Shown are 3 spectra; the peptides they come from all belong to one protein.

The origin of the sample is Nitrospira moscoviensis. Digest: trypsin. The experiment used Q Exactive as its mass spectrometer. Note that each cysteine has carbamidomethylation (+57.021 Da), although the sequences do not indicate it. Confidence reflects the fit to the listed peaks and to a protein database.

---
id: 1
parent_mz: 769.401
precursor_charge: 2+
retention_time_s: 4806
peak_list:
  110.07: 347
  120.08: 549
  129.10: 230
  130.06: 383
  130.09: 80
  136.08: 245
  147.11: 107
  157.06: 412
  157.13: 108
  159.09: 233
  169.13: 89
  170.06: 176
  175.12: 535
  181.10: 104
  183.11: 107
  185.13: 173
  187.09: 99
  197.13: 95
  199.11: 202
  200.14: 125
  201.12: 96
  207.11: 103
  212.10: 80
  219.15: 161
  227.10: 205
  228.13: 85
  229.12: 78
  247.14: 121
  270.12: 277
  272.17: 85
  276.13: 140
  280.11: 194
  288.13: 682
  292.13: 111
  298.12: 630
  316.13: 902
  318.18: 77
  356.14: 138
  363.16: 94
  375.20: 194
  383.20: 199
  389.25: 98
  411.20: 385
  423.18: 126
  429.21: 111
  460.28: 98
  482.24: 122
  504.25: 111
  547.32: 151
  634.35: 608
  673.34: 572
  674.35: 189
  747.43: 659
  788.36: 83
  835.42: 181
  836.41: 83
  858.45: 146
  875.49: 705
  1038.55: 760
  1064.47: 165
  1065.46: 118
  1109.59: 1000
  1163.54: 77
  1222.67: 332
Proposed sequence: EWIAYQLSSATLR - 99%
What each peak is: 136.08 imm. Y; 157.13 int. IA-28; 159.09 imm. W; 175.12 y1; 183.11 int. LS-18; 185.13 int. IA; 201.12 int. LS; 288.13 a2; 292.13 int. YQ; 298.12 b2-18; 316.13 b2; 363.16 int. AYQ; 389.25 y3; 411.20 b3-18; 429.21 b3; 460.28 y4; 482.24 b4-18; 547.32 y5; 634.35 y6; 747.43 y7; 875.49 y8; 1038.55 y9; 1109.59 y10; 1222.67 y11

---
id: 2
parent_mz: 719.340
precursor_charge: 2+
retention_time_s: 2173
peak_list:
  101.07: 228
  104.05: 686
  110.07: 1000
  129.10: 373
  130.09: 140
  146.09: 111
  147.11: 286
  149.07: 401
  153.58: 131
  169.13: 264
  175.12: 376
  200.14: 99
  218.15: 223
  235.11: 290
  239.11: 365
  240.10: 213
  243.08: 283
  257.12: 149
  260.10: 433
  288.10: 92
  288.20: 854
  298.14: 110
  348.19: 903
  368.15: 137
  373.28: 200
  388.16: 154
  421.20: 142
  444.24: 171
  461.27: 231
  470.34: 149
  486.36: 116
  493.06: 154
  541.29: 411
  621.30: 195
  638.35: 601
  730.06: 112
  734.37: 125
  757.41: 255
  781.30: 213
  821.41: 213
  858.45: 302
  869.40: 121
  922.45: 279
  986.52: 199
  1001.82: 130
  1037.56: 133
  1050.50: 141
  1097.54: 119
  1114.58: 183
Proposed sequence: MQQQTSIAM(ox)DIR - 99%
What each peak is: 101.07 imm. Q; 104.05 imm. M; 175.12 y1; 243.08 b2-17; 260.10 b2; 288.20 y2; 388.16 b3; 621.30 y5; 734.37 y6; 757.41 y7-64; 821.41 y7; 922.45 y8; 986.52 y9-64; 1050.50 y9; 1114.58 y10-64

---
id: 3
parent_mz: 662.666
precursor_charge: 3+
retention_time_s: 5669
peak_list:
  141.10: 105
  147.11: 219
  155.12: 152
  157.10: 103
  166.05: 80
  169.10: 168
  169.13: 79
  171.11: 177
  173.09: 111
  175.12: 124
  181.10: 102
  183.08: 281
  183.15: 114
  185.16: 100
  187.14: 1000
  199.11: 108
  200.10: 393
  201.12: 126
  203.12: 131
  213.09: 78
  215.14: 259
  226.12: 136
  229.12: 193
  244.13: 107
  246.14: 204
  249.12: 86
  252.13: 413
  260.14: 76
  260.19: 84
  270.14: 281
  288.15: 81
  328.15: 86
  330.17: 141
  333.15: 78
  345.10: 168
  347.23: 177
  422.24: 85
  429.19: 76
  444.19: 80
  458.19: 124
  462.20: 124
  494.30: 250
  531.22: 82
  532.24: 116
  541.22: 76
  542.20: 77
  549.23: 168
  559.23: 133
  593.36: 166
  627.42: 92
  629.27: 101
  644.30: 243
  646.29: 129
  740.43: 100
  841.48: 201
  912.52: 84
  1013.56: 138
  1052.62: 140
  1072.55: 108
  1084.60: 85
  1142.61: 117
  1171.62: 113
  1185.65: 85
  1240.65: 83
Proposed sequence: AQQGFNPTETATFVFSLK - 99%
What each peak is: 147.11 y1; 183.08 b2-17; 200.10 b2; 260.19 y2; 333.15 int. QGF; 347.23 y3; 494.30 y4; 532.24 b5; 593.36 y5; 629.27 b6-17; 646.29 b6; 740.43 y6; 841.48 y7; 912.52 y8; 1013.56 y9; 1142.61 y10

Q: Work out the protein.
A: Putative RsbT co-antagonist protein rsbRA (NITMOv2_2687, A0A0K2GE18).

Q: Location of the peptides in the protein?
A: MQQQTSIAMDIR (1-12), EWIAYQLSSATLR (21-33), AQQGFNPTETATFVFSLK (83-100).

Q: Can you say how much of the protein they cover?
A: Sequence coverage: 43/284 residues, 15%.